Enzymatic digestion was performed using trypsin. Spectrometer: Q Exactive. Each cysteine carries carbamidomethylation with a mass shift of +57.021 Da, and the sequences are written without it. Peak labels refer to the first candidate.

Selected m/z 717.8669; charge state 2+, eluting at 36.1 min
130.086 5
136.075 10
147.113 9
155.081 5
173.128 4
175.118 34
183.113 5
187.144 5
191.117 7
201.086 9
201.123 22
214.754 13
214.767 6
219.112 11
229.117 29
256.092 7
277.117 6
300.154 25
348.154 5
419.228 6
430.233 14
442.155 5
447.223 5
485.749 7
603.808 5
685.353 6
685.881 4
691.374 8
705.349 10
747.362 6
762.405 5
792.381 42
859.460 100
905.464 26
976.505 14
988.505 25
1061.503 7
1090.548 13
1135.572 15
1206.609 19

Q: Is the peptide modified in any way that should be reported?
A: No reportable modification.

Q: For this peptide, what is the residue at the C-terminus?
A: R (arginine).

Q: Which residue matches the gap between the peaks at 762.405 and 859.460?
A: The gap amounts to 97.055; the matching residue is proline (P) at residue mass 97.053.

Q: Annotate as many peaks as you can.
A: 175.118 y1; 691.374 y6; 762.405 y7; 859.460 y8; 430.233 y8++; 988.505 y9; 1135.572 y10; 1206.609 y11; 603.808 y11++; 229.117 b2; 300.154 b3; 447.223 b4; 485.749 y9-H2O++; 201.123 a2; 419.228 a4; 191.117 AF-CO internal; 201.086 EA internal; 219.112 AF internal; 277.117 FE internal; 348.154 EAF internal

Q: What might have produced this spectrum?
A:
1. VEAFEPASSVKDR (99%)

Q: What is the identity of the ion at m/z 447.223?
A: The peak at m/z 447.223 is the ion b4, which here means the first 4 residues (VEAF), charge 1+.